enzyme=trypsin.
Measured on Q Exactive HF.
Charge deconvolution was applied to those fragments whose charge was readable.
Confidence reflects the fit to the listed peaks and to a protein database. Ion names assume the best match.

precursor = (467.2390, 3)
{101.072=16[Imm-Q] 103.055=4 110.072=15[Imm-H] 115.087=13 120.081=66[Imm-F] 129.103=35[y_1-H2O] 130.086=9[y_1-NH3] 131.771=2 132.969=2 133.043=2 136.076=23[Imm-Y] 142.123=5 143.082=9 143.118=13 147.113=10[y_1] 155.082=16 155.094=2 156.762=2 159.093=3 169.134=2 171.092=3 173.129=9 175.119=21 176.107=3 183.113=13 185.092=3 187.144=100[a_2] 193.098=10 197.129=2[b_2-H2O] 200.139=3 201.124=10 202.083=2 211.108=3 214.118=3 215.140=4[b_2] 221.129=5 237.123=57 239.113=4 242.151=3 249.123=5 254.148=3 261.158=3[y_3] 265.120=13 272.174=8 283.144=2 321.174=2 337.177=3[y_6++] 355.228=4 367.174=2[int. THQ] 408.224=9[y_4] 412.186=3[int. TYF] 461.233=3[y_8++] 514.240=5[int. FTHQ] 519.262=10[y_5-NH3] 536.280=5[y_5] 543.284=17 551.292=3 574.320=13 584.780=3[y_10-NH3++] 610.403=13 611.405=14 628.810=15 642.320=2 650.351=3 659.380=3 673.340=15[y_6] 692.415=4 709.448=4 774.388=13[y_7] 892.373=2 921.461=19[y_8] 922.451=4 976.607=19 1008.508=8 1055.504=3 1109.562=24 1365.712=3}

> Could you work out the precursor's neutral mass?
1398.695 Da, the result of (m/z minus 1.00728) times 3.

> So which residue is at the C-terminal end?
K, lysine.

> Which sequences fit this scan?
TITYFTHQFGGK
Reliability: 0.99

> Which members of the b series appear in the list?
b2.